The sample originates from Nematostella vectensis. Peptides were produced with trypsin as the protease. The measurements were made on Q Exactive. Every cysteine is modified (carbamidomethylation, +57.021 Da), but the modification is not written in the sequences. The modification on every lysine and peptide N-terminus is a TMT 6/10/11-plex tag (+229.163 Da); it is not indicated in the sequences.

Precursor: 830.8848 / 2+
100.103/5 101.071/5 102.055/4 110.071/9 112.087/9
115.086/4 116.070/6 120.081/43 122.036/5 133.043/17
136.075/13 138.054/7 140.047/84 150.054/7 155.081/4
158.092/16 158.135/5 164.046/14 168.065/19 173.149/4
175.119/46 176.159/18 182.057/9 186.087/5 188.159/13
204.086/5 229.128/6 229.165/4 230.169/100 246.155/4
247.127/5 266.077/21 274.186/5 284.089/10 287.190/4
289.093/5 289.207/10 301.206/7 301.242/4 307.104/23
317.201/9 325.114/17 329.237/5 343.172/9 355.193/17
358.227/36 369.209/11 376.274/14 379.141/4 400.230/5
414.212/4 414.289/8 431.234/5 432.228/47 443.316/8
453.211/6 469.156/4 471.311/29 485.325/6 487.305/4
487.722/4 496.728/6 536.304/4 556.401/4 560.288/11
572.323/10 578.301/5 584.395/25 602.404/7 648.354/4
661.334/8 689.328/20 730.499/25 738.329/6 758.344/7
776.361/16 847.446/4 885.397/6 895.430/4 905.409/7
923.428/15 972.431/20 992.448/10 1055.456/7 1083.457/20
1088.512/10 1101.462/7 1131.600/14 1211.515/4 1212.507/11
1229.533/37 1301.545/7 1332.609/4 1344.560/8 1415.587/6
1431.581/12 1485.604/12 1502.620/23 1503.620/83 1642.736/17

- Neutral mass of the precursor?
  Taking the proton mass 1.00728 off the m/z and then multiplying by 2 gives 1659.755 Da.

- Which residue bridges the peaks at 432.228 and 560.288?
  A residue mass of 128.059, that of glutamine (Q), matches the observed gap of 128.060.

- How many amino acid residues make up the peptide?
  Peptide length = 12 residues.

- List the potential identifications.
  SDQESFCFANAR (very strong, 99%)

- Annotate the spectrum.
  101.071 -> immonium Q, 102.055 -> immonium E, 112.087 -> immonium R-NH3, 120.081 -> immonium F, 133.043 -> immonium C(cam), 158.092 -> y1-NH3, 175.119 -> y1, 229.128 -> y2-NH3, 230.169 -> whole tag, 246.155 -> y2, 289.207 -> a1, 317.201 -> b1, 343.172 -> y3-NH3, 379.141 -> int CFA, 414.212 -> b2-H2O, 431.234 -> y4, 432.228 -> b2, 560.288 -> b3, 578.301 -> y5, 661.334 -> a4, 689.328 -> b4, 738.329 -> y6, 758.344 -> b5-H2O, 776.361 -> b5, 885.397 -> y7, 895.430 -> a6, 905.409 -> b6-H2O, 923.428 -> b6, 972.431 -> y8, 1055.456 -> a7, 1083.457 -> b7, 1211.515 -> y10-H2O, 1212.507 -> b8-H2O, 1229.533 -> y10, 1344.560 -> y11

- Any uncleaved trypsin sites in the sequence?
  Missed sites: 0.

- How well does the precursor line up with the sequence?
  A theoretical m/z of 830.8830 puts the error at +2.2 ppm.